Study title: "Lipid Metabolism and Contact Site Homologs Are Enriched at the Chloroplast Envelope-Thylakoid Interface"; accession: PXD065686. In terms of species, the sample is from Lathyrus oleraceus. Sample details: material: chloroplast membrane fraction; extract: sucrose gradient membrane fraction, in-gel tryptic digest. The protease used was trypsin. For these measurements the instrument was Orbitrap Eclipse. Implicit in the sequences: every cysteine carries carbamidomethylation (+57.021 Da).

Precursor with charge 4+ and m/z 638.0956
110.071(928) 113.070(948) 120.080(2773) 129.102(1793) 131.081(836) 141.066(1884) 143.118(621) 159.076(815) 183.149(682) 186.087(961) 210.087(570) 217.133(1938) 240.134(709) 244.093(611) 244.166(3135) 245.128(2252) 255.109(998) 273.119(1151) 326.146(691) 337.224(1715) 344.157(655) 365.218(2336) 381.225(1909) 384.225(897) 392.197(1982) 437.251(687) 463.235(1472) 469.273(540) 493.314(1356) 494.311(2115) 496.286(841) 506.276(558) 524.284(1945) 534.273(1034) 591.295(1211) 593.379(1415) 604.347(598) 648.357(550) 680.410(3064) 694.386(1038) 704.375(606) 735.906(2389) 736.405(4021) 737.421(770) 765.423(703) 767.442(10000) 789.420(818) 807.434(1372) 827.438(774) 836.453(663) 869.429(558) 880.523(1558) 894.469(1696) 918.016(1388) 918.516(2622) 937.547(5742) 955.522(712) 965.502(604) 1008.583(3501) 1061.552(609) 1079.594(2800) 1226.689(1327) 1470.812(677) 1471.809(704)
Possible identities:
  GGASADQKPGPIPFFAAGISSVLHPK [near certain, 99%]
PTMs: none
Calculated mass: 2548.3438 Da
Error: +3.7 ppm
Share of listed intensity explained: 76%
Bonds covered: 15 of 25
Source protein: coproporphyrinogen oxidase (KIW84_020037, A0A9D4Y9E5)
Position in protein: 164-189
Species: Pisum sativum
Precursor neutral mass: 2548.353 Da
Order not shown by the fragments: G1-A3, D6-K8, P9-I12, P13-F14, F15-A16, P25-K26
Labelled peaks:
| m/z | ion |
|---|---|
| 110.071 | Imm-H |
| 120.080 | Imm-F |
| 129.102 | y(1)-H2O |
| 131.081 | internal AS-CO |
| 141.066 | internal AS-H2O |
| 159.076 | internal AS |
| 186.087 | b(3) |
| 217.133 | internal PF-CO |
| 244.093 | internal DQ |
| 244.166 | y(2) |
| 245.128 | internal PF |
| 255.109 | b(4)-H2O |
| 273.119 | b(4) |
| 326.146 | b(5)-H2O |
| 344.157 | b(5) |
| 365.218 | internal PGPI |
| 381.225 | y(3) |
| 384.225 | y(7)^2 |
| 392.197 | internal PFF |
| 437.251 | internal SVLH |
| 463.235 | internal PFFA |
| 469.273 | y(9)^2 |
| 494.311 | y(4) |
| 496.286 | y(10)-NH3^2 |
| 534.273 | internal PFFAA |
| 591.295 | internal PFFAAG |
| 593.379 | y(5) |
| 680.410 | y(6) |
| 735.906 | y(14)^2 |
| 736.405 | y(14)^2 isotope |
| 767.442 | y(7) |
| 880.523 | y(8) |
| 918.016 | y(18)^2 |
| 918.516 | y(18)^2 isotope |
| 937.547 | y(9) |
| 1008.583 | y(10) |
| 1226.689 | y(12) |
| 1470.812 | y(14) |
| 1471.809 | y(14) isotope |